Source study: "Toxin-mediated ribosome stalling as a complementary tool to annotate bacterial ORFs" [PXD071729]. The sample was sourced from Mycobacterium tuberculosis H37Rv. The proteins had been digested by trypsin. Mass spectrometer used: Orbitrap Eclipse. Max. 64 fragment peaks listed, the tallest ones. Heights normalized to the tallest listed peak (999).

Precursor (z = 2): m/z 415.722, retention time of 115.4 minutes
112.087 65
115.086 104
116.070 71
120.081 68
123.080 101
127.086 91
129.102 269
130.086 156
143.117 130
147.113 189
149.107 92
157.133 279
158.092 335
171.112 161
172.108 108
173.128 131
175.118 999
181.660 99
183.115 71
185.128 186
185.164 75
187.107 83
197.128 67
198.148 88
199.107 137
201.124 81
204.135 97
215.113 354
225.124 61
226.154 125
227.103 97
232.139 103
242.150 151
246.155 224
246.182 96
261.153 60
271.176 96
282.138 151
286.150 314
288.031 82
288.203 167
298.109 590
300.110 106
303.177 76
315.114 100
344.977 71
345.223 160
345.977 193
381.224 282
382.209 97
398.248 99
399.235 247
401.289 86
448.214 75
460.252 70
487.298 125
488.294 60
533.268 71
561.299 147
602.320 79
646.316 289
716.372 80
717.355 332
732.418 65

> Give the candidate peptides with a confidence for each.
IAGEDVAR
ID confidence: high, 99%

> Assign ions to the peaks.
112.087 -> imm R-NH3, 157.133 -> a2, 158.092 -> y1-NH3, 175.118 -> y1, 185.128 -> b2, 242.150 -> b3, 246.155 -> y2, 286.150 -> y5-H2O²⁺, 345.223 -> y3, 460.252 -> y4, 646.316 -> y6, 717.355 -> y7

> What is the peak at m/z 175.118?
m/z 175.118, ion y1, the last residue (R), charge 1+.